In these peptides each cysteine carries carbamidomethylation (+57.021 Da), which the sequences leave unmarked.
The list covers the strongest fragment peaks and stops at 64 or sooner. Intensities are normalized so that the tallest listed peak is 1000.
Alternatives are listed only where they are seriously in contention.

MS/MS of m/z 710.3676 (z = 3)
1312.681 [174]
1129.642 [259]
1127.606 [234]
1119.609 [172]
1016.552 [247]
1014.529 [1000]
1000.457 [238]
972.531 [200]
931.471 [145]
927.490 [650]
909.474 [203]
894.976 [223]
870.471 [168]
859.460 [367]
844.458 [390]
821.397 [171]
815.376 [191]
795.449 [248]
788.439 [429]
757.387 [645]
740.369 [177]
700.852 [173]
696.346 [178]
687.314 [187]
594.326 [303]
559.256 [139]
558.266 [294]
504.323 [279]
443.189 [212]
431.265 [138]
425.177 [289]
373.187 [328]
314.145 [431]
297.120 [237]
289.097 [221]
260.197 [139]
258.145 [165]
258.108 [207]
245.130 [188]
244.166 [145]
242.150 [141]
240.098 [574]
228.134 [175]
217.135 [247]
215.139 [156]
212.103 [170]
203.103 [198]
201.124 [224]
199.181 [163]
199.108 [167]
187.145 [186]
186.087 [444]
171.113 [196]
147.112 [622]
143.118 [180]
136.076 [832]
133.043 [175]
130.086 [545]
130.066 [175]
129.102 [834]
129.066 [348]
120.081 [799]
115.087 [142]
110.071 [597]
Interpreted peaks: 147.112: y1+ | 431.265: y3+ | 859.460: y7+ | 972.531: y8+ | 1119.609: y9+ | 844.458: y14++ | 894.976: y15++ | 212.103: b2+ | 129.102: y1-H2O+ | 130.086: y1-NH3+ | 258.145: y2-NH3+ | 120.081: F immonium
Sequences that fit: {"NPETPTELQFIEADLRQK": "90%"}
Mods: none
Chemical formula: C93H149N25O32
Error: +0.4 ppm
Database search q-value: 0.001
Source protein: Nesprin-1 (Syne1, Q6ZWR6)
Residues: 2265-2282
Taxon: Mus musculus
Order not shown by the fragments: N1-P2, P5-Q9, E12-L15, R16-Q17

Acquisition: Organisms in this study: Homo sapiens and Mus musculus. Conditions of this sample: strain: C57BL/6; material: cerebellum; genotype: wild type; extract: whole tissue lysate (8 M urea); method: Orbitrap Exploris 480. The proteins had been digested by trypsin. Fragmentation mode: HCD.